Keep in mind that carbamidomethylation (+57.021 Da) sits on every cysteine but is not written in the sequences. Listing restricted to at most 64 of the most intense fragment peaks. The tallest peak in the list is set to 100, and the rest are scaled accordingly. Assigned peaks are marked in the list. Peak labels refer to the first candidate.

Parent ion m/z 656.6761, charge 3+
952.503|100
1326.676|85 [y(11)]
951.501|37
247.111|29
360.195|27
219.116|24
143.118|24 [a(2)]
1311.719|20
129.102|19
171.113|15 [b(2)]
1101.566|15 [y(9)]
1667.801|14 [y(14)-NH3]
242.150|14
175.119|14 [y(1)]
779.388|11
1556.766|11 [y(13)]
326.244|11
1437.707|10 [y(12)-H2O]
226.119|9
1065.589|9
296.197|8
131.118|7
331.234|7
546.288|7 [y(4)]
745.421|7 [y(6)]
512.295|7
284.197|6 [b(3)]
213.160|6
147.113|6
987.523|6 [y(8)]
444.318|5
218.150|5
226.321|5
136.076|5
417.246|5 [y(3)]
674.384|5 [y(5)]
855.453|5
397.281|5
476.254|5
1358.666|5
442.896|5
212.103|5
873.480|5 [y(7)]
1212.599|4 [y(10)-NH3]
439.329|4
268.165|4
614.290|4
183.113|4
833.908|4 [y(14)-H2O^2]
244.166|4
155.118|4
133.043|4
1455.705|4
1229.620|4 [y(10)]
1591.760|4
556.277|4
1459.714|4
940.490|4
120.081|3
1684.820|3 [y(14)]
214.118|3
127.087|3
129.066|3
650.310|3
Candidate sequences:
1) GLLQTEPQNNQAKELER	near certain, 99%
Molecular formula: C82H138N26O30
Theoretical neutral mass: 1967.0072 Da
Mass error: -0.4 ppm
Intensity explained: 34%
Cleavages seen: 13 of 16
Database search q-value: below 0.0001
From protein: Mitochondrial fission 1 protein (Fis1, P84817)
Protein positions: 96-112
Neutral mass: 1967.006 Da

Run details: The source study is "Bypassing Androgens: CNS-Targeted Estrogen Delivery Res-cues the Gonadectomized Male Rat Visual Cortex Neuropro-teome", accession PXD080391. The sample derives from Rattus norvegicus. The sample: strain: Brown Norway; material: visual cortex; treatment: orchiectomy. Proteolysis: trypsin. The data come from Orbitrap Exploris 480.